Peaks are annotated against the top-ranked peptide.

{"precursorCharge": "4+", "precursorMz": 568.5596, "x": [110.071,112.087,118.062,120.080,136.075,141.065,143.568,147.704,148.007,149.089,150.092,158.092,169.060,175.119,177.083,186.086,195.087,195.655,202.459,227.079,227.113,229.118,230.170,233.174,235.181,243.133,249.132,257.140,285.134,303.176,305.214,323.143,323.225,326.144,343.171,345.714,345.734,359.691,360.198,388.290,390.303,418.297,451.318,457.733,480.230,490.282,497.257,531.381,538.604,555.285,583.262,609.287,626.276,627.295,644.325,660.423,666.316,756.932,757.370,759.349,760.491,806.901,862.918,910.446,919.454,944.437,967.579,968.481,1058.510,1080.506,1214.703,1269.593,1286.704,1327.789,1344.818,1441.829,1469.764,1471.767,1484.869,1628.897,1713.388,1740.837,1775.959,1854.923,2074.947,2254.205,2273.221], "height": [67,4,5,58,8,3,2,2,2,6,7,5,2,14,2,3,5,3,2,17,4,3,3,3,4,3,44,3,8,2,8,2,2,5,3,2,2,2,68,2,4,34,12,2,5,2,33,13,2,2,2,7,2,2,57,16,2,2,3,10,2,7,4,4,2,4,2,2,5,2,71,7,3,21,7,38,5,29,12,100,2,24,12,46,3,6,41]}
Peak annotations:
y1 +R	175.12
y2 +Q	303.18
y3 +G	360.20
y4 +H	497.26
y4^2	249.13
y5 +F	644.33
y6 +D	759.35
y8 +NA	944.44
y11 +PDL	1269.59
y15	1740.84
b1 +[TMTpro]-I	418.30
b2 +I	531.38
b3 +E	660.42
b8	1214.70
b9 +L	1327.79
b10 +N	1441.83
b11^2 +A	756.93
y1-17	158.09
y3-17	343.17
y4-17	480.23
y5-17	627.30
a1	390.30
internal NA	186.09
internal HG	195.09
internal EV	229.12
internal IE	243.13
internal FH-28	257.14
internal FH	285.13
internal HGQ	323.14
internal PDLNAD	626.28
H immonium	110.07
R-17 immonium	112.09
F immonium	120.08
intact tag	305.21
Interpretation: [TMTpro]-IIEVSRPDLNADFHGQR (high)
Molecular formula: C93[13C]7H160N28[15N]2O30
Mass error: +0.0 ppm
Share of listed intensity explained: 61%
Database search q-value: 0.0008
Observed mass: 2270.209 Da
Order not shown by the fragments: V4-R6, P7-D8

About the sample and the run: For digestion, trypsin was used. MS/MS acquired on Orbitrap Exploris 480. Multiply charged fragments may be listed at their singly charged m/z, since the data were charge-deconvoluted.